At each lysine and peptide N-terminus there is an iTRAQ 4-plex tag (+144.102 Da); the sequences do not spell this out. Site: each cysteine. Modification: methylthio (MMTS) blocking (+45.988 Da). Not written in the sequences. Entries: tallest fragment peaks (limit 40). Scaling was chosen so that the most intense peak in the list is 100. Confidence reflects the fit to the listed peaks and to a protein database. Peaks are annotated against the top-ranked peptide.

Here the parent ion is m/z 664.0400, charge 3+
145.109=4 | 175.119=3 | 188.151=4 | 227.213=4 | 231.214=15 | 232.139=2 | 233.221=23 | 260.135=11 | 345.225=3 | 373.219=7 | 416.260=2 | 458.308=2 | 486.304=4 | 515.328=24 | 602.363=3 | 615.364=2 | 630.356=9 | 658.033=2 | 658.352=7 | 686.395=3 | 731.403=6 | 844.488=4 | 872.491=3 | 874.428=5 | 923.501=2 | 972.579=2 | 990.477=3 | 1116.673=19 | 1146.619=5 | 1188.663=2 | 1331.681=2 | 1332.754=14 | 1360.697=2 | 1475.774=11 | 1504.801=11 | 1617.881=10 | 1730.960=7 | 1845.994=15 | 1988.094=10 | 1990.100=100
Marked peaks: 145.109 [whole tag] | 175.119 [y1+] | 232.139 [y2+] | 260.135 [b1+] | 345.225 [y3+] | 373.219 [b2+] | 416.260 [y4+] | 458.308 [a3+] | 486.304 [b3+] | 515.328 [y5+] | 602.363 [int(TDKL)] | 630.356 [y6+] | 658.033 [p-H2O+++] | 658.352 [b5+] | 731.403 [y7+] | 844.488 [y8+] | 874.428 [b7+] | 1116.673 [y9+] | 1146.619 [b8+] | 1332.754 [y11+] | 1475.774 [b11+] | 1504.801 [y13+] | 1617.881 [y14+] | 1730.960 [y15+] | 1990.100 [p+]
Possible peptides: {"DLLGDTDKLTN(deam)VALGR": "99%"}
PTMs: deamidation on N11
Chemical formula: C80[13C]6H148N22[15N]2O29
Backbone bonds with an ion: 13 of 15
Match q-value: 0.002
Precursor neutral mass: 1989.098 Da
Order not shown by the fragments: G4-D5, T6-D7

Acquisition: The study's record names Triticum aestivum and Triticum turgidum subsp. durum. Experimental condition: material: wholemeal flour (grain); extract: total extractable protein (50% 1-propanol, Tris-HCl, DTT), tryptic peptides; itraq mix: control cultivar (114, 116) and ATI-silenced line (115, 117). Enzyme used for proteolysis: trypsin. MS instrument: Q Exactive HF.